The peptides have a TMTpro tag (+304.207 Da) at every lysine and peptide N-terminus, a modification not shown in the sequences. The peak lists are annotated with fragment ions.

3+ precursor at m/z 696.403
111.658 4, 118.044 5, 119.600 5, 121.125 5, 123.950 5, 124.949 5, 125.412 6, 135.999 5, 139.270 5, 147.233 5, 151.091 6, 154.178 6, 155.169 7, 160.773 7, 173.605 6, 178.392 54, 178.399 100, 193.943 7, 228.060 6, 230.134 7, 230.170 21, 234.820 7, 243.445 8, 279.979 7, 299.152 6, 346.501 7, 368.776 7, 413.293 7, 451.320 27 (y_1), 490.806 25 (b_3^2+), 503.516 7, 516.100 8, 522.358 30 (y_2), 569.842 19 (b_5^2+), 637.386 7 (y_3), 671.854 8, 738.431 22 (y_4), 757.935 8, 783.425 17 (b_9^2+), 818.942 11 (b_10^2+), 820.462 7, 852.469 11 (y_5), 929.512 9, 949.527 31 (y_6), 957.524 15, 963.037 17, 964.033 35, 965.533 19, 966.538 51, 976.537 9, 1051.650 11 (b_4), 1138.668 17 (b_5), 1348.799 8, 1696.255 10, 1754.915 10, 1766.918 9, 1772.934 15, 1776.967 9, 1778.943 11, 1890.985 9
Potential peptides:
* KNEASPNTDAK (firm)
PTMs: only the fixed ones; Molecular formula: C71[13C]21H154N18[15N]6O29; Theoretical neutral mass: 2086.1840 Da; Intensity explained: 28%; Bond coverage: 8 of 10; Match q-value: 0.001; Organism: Saccharomyces cerevisiae; Precursor neutral mass: 2086.187 Da; Stretches of unproven order: K1-E3

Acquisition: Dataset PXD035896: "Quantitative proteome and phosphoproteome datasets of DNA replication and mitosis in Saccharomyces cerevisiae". Taxon: Saccharomyces cerevisiae. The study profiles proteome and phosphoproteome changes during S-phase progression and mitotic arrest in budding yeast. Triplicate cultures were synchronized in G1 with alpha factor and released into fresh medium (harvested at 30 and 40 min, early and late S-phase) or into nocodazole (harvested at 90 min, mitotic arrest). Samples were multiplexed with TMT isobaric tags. Recorded for this sample: strain: W303; material: cells; genotype: wild type; medium: YEPD (yeast extract, peptone, glucose); method: TMT isobaric labelling. The protease used was trypsin. Fragmentation mode: HCD.